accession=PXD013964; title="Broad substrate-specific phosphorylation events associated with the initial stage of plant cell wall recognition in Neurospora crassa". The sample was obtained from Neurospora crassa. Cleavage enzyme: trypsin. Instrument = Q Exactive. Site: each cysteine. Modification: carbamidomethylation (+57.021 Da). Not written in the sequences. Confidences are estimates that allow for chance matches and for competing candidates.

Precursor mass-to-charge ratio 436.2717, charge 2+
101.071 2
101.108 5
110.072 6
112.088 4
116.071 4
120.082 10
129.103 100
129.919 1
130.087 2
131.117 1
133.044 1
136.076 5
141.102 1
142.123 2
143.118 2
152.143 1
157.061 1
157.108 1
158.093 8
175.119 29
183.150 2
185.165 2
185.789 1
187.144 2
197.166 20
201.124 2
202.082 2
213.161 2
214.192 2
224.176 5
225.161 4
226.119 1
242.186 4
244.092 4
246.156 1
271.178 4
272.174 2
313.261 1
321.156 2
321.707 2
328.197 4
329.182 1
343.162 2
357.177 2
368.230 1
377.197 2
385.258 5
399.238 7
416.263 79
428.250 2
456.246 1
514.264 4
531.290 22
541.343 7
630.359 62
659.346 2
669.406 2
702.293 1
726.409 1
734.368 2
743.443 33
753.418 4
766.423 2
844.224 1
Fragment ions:
* 175.119 = y1 +R
* 416.263 = y4 +AGI
* 531.290 = y5 +D
* 630.359 = y6 +V
* 743.443 = y7 +I
* 242.186 = b2 +KI
* 157.108 = y1-H2O
* 158.093 = y1-NH3
* 271.178 = y2-NH3
* 328.197 = y3-NH3
* 399.238 = y4-NH3
* 514.264 = y5-NH3
* 224.176 = b2-H2O
* 225.161 = b2-NH3
* 101.108 = a1
* 214.192 = a2
* 313.261 = a3
* 185.165 = internal IV-CO
* 213.161 = internal IV
* 244.092 = internal DAG
* 343.162 = internal VDAG
* 357.177 = internal DAGI
* 112.088 = imm. R-NH3
Best candidate: KIVDAGIR
Certainty: 99%
Modified residues: none; Formula: C38H70N12O11; Precursor mass error: +0.2 ppm; Bond coverage: 5 of 7; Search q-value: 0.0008; Protein match: Methylenetetrahydrofolate reductase 1 (NCU07690, Q7S830); Residues: 264-271